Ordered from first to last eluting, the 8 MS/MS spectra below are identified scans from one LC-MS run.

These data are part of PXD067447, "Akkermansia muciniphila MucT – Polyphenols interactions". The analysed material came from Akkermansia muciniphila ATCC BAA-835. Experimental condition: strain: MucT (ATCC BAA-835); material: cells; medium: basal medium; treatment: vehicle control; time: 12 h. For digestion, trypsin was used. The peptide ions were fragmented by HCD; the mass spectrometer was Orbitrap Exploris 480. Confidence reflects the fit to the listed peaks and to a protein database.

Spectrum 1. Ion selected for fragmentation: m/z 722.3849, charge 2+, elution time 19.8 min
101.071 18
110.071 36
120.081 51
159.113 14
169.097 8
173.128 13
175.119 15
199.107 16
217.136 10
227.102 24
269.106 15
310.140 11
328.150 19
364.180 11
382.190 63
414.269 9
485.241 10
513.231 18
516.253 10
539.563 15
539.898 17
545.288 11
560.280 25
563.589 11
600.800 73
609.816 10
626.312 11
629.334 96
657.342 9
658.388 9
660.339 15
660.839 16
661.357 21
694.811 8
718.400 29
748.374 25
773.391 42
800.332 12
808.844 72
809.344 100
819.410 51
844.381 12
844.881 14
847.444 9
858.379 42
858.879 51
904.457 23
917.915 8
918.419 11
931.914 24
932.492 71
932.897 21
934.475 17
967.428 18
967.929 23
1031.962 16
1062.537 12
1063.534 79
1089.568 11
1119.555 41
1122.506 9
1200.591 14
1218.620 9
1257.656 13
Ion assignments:
- y1+ +R, 175.119
- y6+, 658.388
- y8+ +MD, 904.457
- y10+ +GK, 1089.568
- y10++, 545.288
- y12+ +PA, 1257.656
- y12++, 629.334
- b2-H2O+, 169.097
- a2+, 159.113
Hits:
- SVPAGKMDAALVER | 90%
Explained intensity: 13%; Source protein: Redoxin domain protein (Amuc_0260, B2UMF4); Position in protein: 294-307; Organism: Akkermansia muciniphila
Looks chimeric with: NAEQQERHEQHGGDVFAQPETVGGASEGPFNKR/5 at m/z 722.14, with y6+ 718.400, y7+ 847.444, y8+ 934.475, y10+ 1062.537, y11+ 1119.555, y12+ 1218.620

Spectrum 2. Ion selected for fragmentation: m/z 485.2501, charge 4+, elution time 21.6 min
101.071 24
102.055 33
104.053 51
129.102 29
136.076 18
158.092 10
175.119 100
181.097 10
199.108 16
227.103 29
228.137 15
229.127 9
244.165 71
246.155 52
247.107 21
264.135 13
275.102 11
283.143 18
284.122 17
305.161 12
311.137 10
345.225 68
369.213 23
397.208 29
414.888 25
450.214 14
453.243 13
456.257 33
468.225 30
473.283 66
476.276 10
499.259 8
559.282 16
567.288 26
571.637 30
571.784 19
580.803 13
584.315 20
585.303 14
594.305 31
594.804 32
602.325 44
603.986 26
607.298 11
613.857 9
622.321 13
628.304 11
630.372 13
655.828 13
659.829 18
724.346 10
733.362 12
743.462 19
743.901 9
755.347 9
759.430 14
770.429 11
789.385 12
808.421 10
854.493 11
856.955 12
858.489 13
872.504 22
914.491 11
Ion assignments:
- y1+ +R, 175.119
- y2+ +A, 246.155
- y3+ +V, 345.225
- y4+ +Q, 473.283
- y5+ +E, 602.325
- y6+ +M, 733.362
- y1-NH3+, 158.092
- y2-NH3+, 229.127
- y4-NH3+, 456.257
- y5-H2O+, 584.315
- y5-NH3+, 585.303
- b2-NH3+, 275.102
- b7-NH3+, 789.385
- b10-NH3++, 559.282
- b11-H2O++, 594.305
- b11-NH3++, 594.804
- b12-H2O++, 659.829
- b13-H2O++, 724.346
- a1+, 101.071
- a2+, 264.135
- imm E, 102.055
- imm M, 104.053
- imm Y, 136.076
Hits:
- QYGSEKLKEAAMEQVAR | 90%
Explained intensity: 49%; Source protein: Uncharacterized protein (Amuc_1985, B2UNT0); Position in protein: 94-110; Organism: Akkermansia muciniphila

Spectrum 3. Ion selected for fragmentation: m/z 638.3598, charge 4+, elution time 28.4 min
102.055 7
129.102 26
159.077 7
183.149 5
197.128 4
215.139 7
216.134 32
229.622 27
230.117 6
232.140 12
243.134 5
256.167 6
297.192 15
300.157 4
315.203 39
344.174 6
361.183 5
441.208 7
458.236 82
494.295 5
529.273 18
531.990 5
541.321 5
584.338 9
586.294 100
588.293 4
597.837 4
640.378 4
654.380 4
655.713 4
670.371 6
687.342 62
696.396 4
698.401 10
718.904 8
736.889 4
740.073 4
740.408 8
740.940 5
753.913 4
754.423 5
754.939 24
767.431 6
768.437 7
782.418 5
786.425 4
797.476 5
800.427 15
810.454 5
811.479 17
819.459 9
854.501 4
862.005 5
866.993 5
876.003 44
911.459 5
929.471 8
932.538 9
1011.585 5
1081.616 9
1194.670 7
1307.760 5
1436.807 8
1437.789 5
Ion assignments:
- y2+ +GR, 232.140
- y3+ +E, 361.183
- y4+ +P, 458.236
- y4++, 229.622
- y5+ +A, 529.273
- y6+ +G, 586.294
- y7+ +T, 687.342
- y7++, 344.174
- y8+ +L, 800.427
- y9+ +E, 929.471
- b2+ +SK, 216.134
- b3+ +V, 315.203
- b10+, 1081.616
- b10++, 541.321
- b13++ +KGE, 698.401
- b14++ +I, 754.939
- b15++ +I, 811.479
- b16++ +E, 876.003
- b16+++, 584.338
- b17++ +L, 932.538
- b18+++ +T, 655.713
- b19++ +G, 1011.585
- y4-NH3+, 441.208
- y8-H2O+, 782.418
- y9-H2O+, 911.459
- b3-H2O+, 297.192
- b16-H2O++, 866.993
- int TG, 159.077
- int VP, 197.128
- int LT, 215.139
- int EL, 243.134
- int GEI, 300.157
- int PLKDEL, 696.396
- imm E, 102.055
Hits:
- SKVPLKDELAKGEIIELTGAPEGR | 99%
Explained intensity: 77%; Source protein: Carboxyl-terminal protease (Amuc_1631, B2UM07); Position in protein: 358-381; Organism: Akkermansia muciniphila

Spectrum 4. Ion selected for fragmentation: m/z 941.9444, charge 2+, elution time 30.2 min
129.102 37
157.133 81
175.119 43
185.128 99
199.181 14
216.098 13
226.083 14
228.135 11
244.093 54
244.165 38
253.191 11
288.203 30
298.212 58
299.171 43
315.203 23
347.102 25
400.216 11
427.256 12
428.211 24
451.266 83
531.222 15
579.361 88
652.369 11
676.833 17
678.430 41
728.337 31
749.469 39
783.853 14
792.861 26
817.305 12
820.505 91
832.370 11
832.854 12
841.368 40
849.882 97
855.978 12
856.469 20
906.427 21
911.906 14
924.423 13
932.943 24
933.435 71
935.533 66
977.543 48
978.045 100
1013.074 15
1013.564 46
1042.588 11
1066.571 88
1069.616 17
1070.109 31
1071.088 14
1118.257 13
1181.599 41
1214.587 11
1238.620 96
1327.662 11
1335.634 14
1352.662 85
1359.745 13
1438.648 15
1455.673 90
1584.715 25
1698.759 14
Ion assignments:
- y1+ +R, 175.119
- y2+ +L, 288.203
- y3+ +Y, 451.266
- y4+ +K, 579.361
- y5+ +V, 678.430
- y6+ +A, 749.469
- y7+ +A, 820.505
- y8+ +D, 935.533
- y9+ +M, 1066.571
- y10+ +D, 1181.599
- y11+ +G, 1238.620
- y12+ +N, 1352.662
- y12++, 676.833
- y13+ +C, 1455.673
- y13++, 728.337
- y14+ +E, 1584.715
- y14++, 792.861
- y15+ +N, 1698.759
- y15++, 849.882
- y16++ +L, 906.427
- b2+ +AL, 185.128
- b3+ +N, 299.171
- b4+ +E, 428.211
- b5+ +C, 531.222
- y12-NH3+, 1335.634
- y13-NH3+, 1438.648
- y14-H2O++, 783.853
- y15-NH3++, 841.368
- a2+, 157.133
- a4+, 400.216
- parent-H2O++, 932.943
- parent-NH3++, 933.435
- int NE-CO, 216.098
- int NE-H2O, 226.083
- int LN, 228.135
- int NE, 244.093
- int NEC, 347.102
Hits:
- ALNECNGDMDAAVKYLR | 99%
Explained intensity: 73%; Source protein: Elongation factor Ts (tsf, B2UPX5); Position in protein: 26-42; Organism: Akkermansia muciniphila

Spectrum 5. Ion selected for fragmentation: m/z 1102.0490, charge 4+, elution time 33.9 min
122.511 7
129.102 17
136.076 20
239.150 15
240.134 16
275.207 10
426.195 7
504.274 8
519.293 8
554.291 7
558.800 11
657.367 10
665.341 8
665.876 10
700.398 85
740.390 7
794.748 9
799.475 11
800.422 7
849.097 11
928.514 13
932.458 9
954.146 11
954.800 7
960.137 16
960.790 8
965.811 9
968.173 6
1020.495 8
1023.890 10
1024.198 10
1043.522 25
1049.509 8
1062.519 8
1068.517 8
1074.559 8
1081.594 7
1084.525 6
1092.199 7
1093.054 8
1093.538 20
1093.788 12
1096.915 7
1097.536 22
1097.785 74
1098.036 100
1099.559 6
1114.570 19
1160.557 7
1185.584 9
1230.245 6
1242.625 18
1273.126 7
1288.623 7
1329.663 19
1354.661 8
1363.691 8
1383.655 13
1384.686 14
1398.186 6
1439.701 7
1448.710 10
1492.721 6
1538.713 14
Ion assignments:
- y2+ +KK, 275.207
- y4+ +ND, 504.274
- y6+ +PV, 700.398
- y7+ +V, 799.475
- y8+ +E, 928.514
- y9+ +D, 1043.522
- y10+ +A, 1114.570
- y12+ +GA, 1242.625
- y13+ +S, 1329.663
- y13++, 665.341
- y14+ +Y, 1492.721
- y35+++, 1288.623
- y38+++ +DGI, 1383.655
- b12++, 665.876
- b22+++, 800.422
- y1-H2O+, 129.102
- b2-H2O+, 239.150
- b2-NH3+, 240.134
- b12-NH3++, 657.367
- b23-NH3++, 1273.126
- b24-NH3++, 1354.661
- b25-NH3++, 1398.186
- b26-NH3++, 1448.710
- parent-H2O++++, 1097.536
- parent-NH3++++, 1097.785
- int PVND, 426.195
- int PVNDK, 554.291
- imm Y, 136.076
- parent-NH3++++ iso1, 1098.036
Hits:
- QKDGITATFRIVPVSGVEHAEYYYSTYSGAADEVPVNDKK | 90%
Explained intensity: 65%; Source protein: Carbamoyl phosphate synthase large chain (carB, B2UPH5); Position in protein: 514-553; Organism: Akkermansia muciniphila

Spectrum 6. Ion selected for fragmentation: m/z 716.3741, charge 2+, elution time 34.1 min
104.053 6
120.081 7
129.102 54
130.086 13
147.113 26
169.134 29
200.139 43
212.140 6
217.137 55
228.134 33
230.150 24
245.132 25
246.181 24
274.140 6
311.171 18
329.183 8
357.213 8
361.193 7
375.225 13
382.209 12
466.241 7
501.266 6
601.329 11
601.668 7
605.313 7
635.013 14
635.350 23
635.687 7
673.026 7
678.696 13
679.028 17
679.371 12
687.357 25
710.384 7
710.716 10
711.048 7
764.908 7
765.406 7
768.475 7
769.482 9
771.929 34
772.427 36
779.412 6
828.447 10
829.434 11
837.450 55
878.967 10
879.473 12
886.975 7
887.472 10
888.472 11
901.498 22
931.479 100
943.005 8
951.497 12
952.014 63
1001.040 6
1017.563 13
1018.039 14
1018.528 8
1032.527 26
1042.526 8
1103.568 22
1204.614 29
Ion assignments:
- y6+, 687.357
- y8+ +PF, 931.479
- y8++, 466.241
- y9+ +T, 1032.527
- y10+ +A, 1103.568
- y11+ +T, 1204.614
- b2+ +NL, 228.134
- b3+ +T, 329.183
- b5+ +AT, 501.266
- b3-H2O+, 311.171
- b4-H2O+, 382.209
- a2+, 200.139
- int TAT, 274.140
- imm F, 120.081
Hits:
- NLTATPFPGWATR | 90%
Explained intensity: 29%; Source protein: ATP:guanido phosphotransferase (Amuc_0058, B2ULB5); Position in protein: 34-46; Organism: Akkermansia muciniphila

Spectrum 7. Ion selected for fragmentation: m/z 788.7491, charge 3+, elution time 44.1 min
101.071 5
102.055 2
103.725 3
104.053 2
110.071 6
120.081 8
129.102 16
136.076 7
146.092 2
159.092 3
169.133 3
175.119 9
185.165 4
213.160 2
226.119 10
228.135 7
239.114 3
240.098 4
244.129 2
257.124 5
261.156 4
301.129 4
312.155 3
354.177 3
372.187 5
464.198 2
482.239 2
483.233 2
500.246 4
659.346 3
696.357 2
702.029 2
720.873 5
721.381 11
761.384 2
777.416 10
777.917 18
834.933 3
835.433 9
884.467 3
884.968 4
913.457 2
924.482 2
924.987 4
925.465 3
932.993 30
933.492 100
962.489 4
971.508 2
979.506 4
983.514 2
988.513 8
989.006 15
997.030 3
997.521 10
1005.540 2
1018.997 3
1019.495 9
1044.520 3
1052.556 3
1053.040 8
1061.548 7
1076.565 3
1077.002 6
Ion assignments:
- y1+ +R, 175.119
- y8+, 979.506
- y12++, 720.873
- y13++ +I, 777.416
- y14++ +D, 834.933
- y15++ +V, 884.467
- y16++ +P, 932.993
- y17++ +Q, 997.030
- b3+ +GSV, 244.129
- b4+ +Q, 372.187
- b5+ +Q, 500.246
- b7+ +PV, 696.357
- b9+ +DI, 924.482
- y8-NH3+, 962.489
- y17-NH3++, 988.513
- b3-H2O+, 226.119
- b4-H2O+, 354.177
- b5-H2O+, 482.239
- int PVD, 312.155
- imm Q, 101.071
- imm F, 120.081
- imm Y, 136.076
- y13++ iso1, 777.917
- y15++ iso1, 884.968
- y17-NH3++ iso1, 989.006
Hits:
- GSVQQPVDIGQYLPFFAARDR | 90%
Explained intensity: 39%; Source protein: Carboxyl-terminal protease (Amuc_1631, B2UM07); Position in protein: 513-533; Organism: Akkermansia muciniphila

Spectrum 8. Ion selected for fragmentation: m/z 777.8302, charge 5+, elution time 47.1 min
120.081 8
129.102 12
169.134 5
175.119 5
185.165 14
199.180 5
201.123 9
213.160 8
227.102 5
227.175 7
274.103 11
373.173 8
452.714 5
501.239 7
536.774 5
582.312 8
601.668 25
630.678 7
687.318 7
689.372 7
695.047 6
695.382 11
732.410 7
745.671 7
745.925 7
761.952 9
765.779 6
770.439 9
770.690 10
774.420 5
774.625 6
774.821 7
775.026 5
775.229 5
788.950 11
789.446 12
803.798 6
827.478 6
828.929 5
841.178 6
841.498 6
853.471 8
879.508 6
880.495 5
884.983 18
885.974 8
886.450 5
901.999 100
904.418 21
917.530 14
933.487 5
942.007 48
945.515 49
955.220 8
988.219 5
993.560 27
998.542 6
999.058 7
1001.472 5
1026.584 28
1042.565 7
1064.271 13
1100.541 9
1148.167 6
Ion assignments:
- y1+ +R, 175.119
- y5+, 582.312
- y13++, 732.410
- y14++ +I, 788.950
- y15++ +E, 853.471
- y16++ +P, 901.999
- y16+++, 601.668
- y17++ +S, 945.515
- y17+++, 630.678
- b2+ +IL, 227.175
- b15++, 761.952
- b16++ +M, 827.478
- b17++ +D, 884.983
- b18++ +N, 942.007
- b19++ +I, 998.542
- b20+++ +S, 695.047
- b18-NH3++, 933.487
- a2+, 199.180
- parent-NH3^5, 774.420
- int IV-CO, 185.165
- int LS, 201.123
- int IV, 213.160
- int PE, 227.102
- int SGE, 274.103
- b20+++ iso1, 695.382
- parent-NH3^5 iso1, 774.625
- parent-NH3^5 iso2, 774.821
- parent-NH3^5 iso3, 775.026
- y14++ iso1, 789.446
Hits:
- ILLKLSGEALRSPGSMDNISPEIVARIAEEIAQAHR | 90%
Explained intensity: 58%; Source protein: Uridylate kinase (pyrH, B2UKM0); Position in protein: 12-47; Organism: Akkermansia muciniphila